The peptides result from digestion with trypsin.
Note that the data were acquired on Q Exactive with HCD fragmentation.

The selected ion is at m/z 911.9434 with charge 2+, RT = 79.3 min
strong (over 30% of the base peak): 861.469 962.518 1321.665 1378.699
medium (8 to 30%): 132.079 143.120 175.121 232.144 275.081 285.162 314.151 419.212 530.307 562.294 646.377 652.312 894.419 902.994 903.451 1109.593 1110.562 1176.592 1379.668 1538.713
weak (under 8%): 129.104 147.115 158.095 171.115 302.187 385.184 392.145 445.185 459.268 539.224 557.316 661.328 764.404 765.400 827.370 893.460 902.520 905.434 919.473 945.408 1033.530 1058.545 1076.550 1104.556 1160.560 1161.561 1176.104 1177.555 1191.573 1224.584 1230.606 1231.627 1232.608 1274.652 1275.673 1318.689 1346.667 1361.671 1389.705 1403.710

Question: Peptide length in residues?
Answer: Its length is 17 residues.

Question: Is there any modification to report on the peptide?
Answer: Yes, report carbamidomethylation on C4.

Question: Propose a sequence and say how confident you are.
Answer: GINC[+57.0215]GPDFTPSFANLGR
Match probability: 0.99

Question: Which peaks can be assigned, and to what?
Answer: 175.121 [y1 +R] | 232.144 [y2 +G] | 459.268 [y4 +NL] | 530.307 [y5 +A] | 764.404 [y7 +SF] | 861.469 [y8 +P] | 962.518 [y9 +T] | 1109.593 [y10 +F] | 1224.584 [y11 +D] | 1321.665 [y12 +P] | 661.328 [y12^2+] | 1378.699 [y13 +G] | 1538.713 [y14 +C[+57.0215]] | 171.115 [b2 +GI] | 285.162 [b3 +N] | 445.185 [b4 +C[+57.0215]] | 158.095 [y1-17] | 1361.671 [y13-17] | 143.120 [a2] | 275.081 [int NC[+57.0215]]